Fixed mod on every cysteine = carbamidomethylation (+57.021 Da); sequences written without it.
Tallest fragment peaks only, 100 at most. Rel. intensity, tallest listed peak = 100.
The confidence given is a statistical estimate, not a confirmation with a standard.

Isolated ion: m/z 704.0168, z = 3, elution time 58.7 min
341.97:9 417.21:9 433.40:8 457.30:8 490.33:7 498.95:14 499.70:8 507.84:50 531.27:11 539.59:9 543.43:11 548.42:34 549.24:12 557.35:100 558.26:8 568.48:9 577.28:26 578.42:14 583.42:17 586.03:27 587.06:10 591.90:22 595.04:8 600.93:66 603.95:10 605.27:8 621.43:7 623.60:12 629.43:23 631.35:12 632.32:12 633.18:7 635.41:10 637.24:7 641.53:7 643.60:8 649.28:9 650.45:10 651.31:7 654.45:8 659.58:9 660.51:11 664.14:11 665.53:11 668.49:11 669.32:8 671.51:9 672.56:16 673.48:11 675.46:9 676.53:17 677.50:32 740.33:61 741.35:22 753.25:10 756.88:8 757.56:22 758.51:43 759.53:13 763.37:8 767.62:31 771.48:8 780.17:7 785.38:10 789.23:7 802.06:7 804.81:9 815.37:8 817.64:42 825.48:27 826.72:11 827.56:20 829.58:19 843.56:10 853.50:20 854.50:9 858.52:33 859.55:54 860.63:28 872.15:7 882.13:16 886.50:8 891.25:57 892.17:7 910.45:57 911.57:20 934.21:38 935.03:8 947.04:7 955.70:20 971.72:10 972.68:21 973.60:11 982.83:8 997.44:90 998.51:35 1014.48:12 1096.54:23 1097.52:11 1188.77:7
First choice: DQGRPFQGQVSGLYYN(-nh3)GLK
P(correct): 70%
Runners-up: none
Neutral mass: 2109.029 Da
Annotation:
557.35 b10^2+
997.44 y9
600.93 b11^2+
740.33 y6
910.45 y8
507.84 b9^2+
758.51 b14-H2O^2+
934.21 y17^2+
998.51 y9 iso1
548.42 b10-H2O^2+ or y10^2+
767.62 b14^2+
577.28 y5
629.43 b12^2+
1096.54 y10
741.35 y6 iso1
827.56 y15^2+
911.57 y8 iso1
853.50 y7
1014.48 b9
1097.52 y10 iso1
854.50 y7 iso1
490.33 y9-H2O^2+
641.53 y12^2+

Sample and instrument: The study's record names Mus musculus and Rattus norvegicus. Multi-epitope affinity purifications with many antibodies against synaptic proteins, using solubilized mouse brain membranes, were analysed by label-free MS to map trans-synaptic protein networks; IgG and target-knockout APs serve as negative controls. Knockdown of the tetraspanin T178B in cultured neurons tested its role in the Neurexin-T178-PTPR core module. Sample details: material: brain membrane fraction; treatment: affinity purification with anti-NRX1-3; method: Orbitrap Elite, CID top10. The protease here was trypsin. Expect fragment mass errors of up to 0.5 m/z.